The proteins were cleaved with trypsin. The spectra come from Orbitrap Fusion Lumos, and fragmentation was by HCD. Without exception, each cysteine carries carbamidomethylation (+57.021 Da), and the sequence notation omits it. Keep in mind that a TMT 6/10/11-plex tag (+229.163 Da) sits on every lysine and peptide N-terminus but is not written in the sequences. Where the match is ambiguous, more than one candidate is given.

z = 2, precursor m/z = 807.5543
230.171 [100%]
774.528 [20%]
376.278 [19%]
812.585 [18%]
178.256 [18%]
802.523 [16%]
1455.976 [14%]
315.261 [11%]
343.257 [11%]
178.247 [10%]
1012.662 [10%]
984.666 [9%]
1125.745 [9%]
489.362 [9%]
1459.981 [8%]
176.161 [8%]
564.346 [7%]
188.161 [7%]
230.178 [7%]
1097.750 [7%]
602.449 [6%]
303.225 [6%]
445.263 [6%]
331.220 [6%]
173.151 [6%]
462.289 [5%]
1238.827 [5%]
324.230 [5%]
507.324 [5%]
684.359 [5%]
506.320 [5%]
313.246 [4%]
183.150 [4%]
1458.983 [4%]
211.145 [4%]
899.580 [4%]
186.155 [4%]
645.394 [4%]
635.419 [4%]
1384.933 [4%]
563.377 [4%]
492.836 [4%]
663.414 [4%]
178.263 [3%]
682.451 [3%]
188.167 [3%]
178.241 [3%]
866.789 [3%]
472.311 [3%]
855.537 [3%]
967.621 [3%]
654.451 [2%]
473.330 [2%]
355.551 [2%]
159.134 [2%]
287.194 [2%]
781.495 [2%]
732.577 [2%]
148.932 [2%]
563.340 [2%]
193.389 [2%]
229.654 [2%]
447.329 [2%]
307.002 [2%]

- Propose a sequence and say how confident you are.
  TNKPILLK 0.99

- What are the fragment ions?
  376.278 is y1 +K, 489.362 is y2 +L, 602.449 is y3 +L, 812.585 is y5 +PI, 331.220 is b1 +T, 445.263 is b2 +N, 802.523 is b3 +K, 899.580 is b4 +P, 1012.662 is b5 +I, 1125.745 is b6 +L, 563.377 is b6²⁺, 1238.827 is b7 +L, 303.225 is a1, 774.528 is a3, 984.666 is a5, 1097.750 is a6, 324.230 is internal-PIL, 682.451 is internal-NKPI, 230.171 is whole tag

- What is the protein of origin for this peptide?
  Phospho-2-dehydro-3-deoxyheptonate aldolase (Dhaf_3394, B8FPI0), residues 200 to 207.